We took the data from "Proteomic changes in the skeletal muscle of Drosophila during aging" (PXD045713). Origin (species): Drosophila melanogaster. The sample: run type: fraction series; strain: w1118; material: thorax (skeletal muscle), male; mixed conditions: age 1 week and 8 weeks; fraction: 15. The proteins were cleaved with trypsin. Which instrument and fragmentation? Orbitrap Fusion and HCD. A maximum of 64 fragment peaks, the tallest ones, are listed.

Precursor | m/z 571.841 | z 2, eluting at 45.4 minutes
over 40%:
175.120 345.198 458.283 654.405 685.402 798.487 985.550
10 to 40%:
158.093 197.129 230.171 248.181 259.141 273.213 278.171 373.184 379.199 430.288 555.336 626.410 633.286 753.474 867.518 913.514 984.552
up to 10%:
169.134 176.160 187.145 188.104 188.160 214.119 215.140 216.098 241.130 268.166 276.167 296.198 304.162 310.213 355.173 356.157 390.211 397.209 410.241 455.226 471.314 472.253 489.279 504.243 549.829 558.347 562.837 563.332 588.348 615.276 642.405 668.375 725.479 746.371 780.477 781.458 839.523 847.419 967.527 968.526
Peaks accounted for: 158.093 (y1-NH3); 169.134 (int PV-CO); 175.120 (y1); 188.104 (int NT-CO); 197.129 (int PV); 214.119 (int VN); 216.098 (int NT); 230.171 (cleaved tag); 259.141 (y2-NH3); 276.167 (y2); 296.198 (int PVV); 310.213 (int LPV); 345.198 (b1); 373.184 (y3-NH3); 390.211 (y3); 410.241 (int PVVN); 430.288 (a2); 458.283 (b2); 472.253 (y4-NH3); 489.279 (y4); 555.336 (b3); 562.837 (prec-H2O^2); 563.332 (prec-NH3^2); 588.348 (y5); 626.410 (a4); 654.405 (b4); 668.375 (y6-NH3); 685.402 (y6); 725.479 (a5); 753.474 (b5); 780.477 (y7-H2O); 781.458 (y7-NH3); 798.487 (y7); 839.523 (a6); 867.518 (b6)
Best candidate: [+229.1629]-DLPVVNTR [0.99]
Intensity explained: 72%
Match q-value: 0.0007
Measured neutral mass: 1141.667 Da
Order taken from the database: none